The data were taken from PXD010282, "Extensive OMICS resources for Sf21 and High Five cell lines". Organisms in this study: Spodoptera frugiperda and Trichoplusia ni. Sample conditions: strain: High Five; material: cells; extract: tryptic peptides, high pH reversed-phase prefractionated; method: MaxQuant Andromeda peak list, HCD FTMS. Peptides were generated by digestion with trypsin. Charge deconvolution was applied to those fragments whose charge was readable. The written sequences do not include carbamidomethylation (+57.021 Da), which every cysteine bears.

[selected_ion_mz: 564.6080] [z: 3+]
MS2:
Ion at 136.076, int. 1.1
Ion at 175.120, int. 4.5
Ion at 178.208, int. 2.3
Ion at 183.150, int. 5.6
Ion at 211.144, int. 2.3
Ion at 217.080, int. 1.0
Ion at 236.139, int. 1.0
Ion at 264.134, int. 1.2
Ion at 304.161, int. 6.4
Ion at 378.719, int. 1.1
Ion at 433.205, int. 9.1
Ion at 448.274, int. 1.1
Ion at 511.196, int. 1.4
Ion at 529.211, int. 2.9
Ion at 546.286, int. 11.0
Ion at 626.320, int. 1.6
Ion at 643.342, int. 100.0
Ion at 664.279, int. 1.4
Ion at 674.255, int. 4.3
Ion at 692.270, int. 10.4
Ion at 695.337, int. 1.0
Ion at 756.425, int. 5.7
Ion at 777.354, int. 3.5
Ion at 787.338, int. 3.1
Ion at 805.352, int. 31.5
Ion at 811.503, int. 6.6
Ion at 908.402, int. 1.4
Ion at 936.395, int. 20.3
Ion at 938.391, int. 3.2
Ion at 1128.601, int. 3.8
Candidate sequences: {"EFHDYLMLPIEER": 0.99}
Molecular formula: C77H114N18O23S
Monoisotopic mass: 1690.8025 Da
Precursor error: -0.2 ppm
Share of listed intensity explained: 91%
Bonds covered: 9 of 12
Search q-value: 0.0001
From protein: tRNA dimethylallyltransferase (LOC113497756, A0A7E5VY96)
Protein positions: 329-341
Organism: Trichoplusia ni
Fragment assignments: 175.120 (y1), 304.161 (y2), 433.205 (y3), 546.286 (y4), 643.342 (y5), 756.425 (y6), 378.719 (y6 2+), 529.211 (b4), 692.270 (b5), 805.352 (b6), 936.395 (b7), 626.320 (y5-NH3), 511.196 (b4-H2O), 674.255 (b5-H2O), 787.338 (b6-H2O), 777.354 (a6), 908.402 (a7), 183.150 (int LP-CO), 211.144 (int LP), 136.076 (immonium Y)